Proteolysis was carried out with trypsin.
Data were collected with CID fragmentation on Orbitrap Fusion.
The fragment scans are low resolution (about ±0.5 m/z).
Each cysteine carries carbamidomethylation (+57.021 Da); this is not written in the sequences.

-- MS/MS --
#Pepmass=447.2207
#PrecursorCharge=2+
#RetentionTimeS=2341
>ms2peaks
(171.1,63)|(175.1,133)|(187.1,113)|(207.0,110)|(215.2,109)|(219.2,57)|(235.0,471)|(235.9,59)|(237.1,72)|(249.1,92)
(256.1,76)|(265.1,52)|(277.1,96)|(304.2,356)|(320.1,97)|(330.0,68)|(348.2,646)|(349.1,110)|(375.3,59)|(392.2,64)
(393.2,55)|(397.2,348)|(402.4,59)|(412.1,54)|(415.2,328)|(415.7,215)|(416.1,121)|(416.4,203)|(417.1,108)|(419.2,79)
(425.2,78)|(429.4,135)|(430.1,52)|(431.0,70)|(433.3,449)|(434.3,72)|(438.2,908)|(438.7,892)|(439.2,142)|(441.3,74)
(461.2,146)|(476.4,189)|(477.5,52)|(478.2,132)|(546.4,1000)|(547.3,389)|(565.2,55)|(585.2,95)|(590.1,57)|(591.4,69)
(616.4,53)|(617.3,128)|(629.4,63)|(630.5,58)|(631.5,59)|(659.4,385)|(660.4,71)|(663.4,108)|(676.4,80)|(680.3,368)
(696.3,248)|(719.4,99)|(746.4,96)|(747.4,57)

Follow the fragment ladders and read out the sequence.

Precursor m/z 447.2207, charge 2+, neutral mass 892.427 Da.

The y-ion series, read from the C-terminus, with a start of 19.018 (water plus a proton):
y1 175.1: +156.1 = R
y2 304.2: +129.1 = E
y3 433.3: +129.1 = E
y4 546.4: +113.1 = L/I
y5 659.4: +113.0 = L/I
y6 746.4: +87.0 = S
What remains between the final y ion and the whole peptide (MH+)? 147.0 = possibly F, or M(+15.99)

b-ion ladder, read starting at the N-terminus, from a single proton (1.007):
b2 235.0: +234.0 = possibly A + Y, or F + S, or H + P, or M(+15.99) + S
b3 348.2: +113.2 = L/I
b4 461.2: +113.0 = L/I
b6 719.4: +258.2 = possibly E + E
End of the b ladder to MH+ - H2O: 156.0 = R

Result: [147.0]SLLEER, incomplete where a mass is shown. L stands for leucine or isoleucine, which have the same mass.

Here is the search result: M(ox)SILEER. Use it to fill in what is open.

The gap of 147.0 is M(ox), calculated 147.035.
The whole peptide comes to 892.432 Da, against 892.427 measured.

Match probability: 0.99
Annotated peaks: {"175.1": "y1", "235.0": "b2", "304.2": "y2", "320.1": "a3", "348.2": "b3", "433.3": "y3", "434.3": "y3 iso1", "438.2": "precursor-H2O^2", "461.2": "b4", "546.4": "y4", "547.3": "y4 iso1", "659.4": "y5", "660.4": "y5 iso1", "719.4": "b6", "746.4": "y6", "747.4": "y6 iso1"}